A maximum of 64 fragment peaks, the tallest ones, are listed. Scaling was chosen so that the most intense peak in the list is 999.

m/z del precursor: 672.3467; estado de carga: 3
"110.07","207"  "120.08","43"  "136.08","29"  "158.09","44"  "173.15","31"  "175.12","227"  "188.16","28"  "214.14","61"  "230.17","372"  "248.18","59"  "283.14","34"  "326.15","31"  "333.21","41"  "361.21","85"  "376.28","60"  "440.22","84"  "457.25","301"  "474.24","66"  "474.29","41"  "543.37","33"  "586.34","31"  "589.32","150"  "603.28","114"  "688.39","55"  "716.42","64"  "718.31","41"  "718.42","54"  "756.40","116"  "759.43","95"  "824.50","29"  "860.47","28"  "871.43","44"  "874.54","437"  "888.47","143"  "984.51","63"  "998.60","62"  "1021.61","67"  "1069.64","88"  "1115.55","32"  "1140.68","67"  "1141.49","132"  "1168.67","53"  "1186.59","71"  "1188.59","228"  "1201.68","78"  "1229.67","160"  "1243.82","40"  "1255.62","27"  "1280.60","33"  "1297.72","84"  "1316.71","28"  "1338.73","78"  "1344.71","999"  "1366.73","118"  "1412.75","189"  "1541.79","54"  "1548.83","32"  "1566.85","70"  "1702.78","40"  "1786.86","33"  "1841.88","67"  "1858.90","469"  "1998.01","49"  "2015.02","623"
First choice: (tmt)-TK(tmt)ADFFEDENGQR (99%)
Elemental formula: C82[13C]8H137N21[15N]2O29
Mass error: +1.0 ppm
Share of listed intensity explained: 35%
Bond coverage: 7 of 12
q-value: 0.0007
Protein: Fatty acid CoA ligase Acsl3 (ACSL3, O95573)
Location: 546-558
Order not fixed by the main ion series: T1-D4, N10-Q12
Peak assignments: 175.12 y1 | 474.24 y4 | 603.28 y5 | 718.31 y6 | 1141.49 y9 | 874.54 b4 | 1021.61 b5 | 1168.67 b6 | 1297.72 b7 | 1412.75 b8 | 1541.79 b9 | 158.09 y1-NH3 | 1140.68 a6 | 2015.02 prec | 120.08 F immonium | 230.17 cleaved tag

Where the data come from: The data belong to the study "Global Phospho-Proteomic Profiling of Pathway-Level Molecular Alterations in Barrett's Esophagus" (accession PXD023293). The sample originates from Homo sapiens. Sample details: material: esophageal biopsy; multiplexed: Barrett's esophagus, paired adjacent normal and non-Barrett's control biopsies. Proteins were proteolysed with trypsin. What were the spectra measured on? Q Exactive HF-X. Processing: isotope clusters collapsed and converted to charge 1; other peaks left as measured.